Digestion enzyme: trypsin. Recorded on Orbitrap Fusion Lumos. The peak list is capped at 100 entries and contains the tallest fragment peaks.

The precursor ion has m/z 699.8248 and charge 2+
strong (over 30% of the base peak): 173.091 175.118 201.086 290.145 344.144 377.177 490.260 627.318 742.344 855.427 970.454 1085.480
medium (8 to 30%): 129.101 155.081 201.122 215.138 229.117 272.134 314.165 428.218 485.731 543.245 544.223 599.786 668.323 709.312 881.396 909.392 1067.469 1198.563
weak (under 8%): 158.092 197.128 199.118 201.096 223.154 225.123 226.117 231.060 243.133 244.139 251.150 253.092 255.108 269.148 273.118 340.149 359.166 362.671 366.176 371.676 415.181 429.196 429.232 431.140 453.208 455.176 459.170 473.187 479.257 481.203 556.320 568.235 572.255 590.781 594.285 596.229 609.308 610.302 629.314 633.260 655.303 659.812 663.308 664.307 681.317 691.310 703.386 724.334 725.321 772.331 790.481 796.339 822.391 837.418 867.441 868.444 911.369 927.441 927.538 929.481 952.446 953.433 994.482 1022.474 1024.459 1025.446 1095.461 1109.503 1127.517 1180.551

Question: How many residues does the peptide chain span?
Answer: Length: 12 residues.

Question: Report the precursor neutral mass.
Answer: (m/z − 1.00728) × 2 = 1397.635 Da.

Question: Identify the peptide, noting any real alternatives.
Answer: AEIDDIDHLSN(deam)R [confident, 99%]

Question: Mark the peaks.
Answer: 158.092 = y1-17, 173.091 = a2, 175.118 = y1, 201.086 = b2, 201.122 = internal LS, 215.138 = internal EI-28, 223.154 = internal HL-28, 225.123 = internal EI-18, 229.117 = internal ID, 231.060 = internal DD, 243.133 = internal EI, 251.150 = internal HL, 253.092 = internal DH, 272.134 = y2-18, 273.118 = y2-17, 290.145 = y2, 344.144 = internal IDD, 359.166 = y3-18, 362.671 = y6-18(2+), 366.176 = internal IDH, 371.676 = y6(2+), 377.177 = y3, 428.218 = y7(2+), 429.196 = b4, 453.208 = internal DHLS, 459.170 = internal DDID, 473.187 = internal EIDD, 479.257 = internal IDHL, 481.203 = internal DIDH, 485.731 = y8(2+), 490.260 = y4, 543.245 = y9(2+), 544.223 = b5, 590.781 = y10-18(2+), 599.786 = y10(2+), 609.308 = y5-18, 627.318 = y5, 655.303 = y11-18(2+), 664.307 = y11(2+), 691.310 = parent-17(2+), 724.334 = y6-18, 725.321 = y6-17, 742.344 = y6, 772.331 = b7, 837.418 = y7-18, 855.427 = y7, 881.396 = a8, 909.392 = b8, 952.446 = y8-18, 953.433 = y8-17, 970.454 = y8, 994.482 = a9, 1022.474 = b9, 1067.469 = y9-18, 1085.480 = y9, 1109.503 = b10, 1180.551 = y10-18, 1198.563 = y10

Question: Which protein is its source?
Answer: DNA-directed RNA polymerase subunit beta (rpoB, A5FIJ3), residues 400 to 411.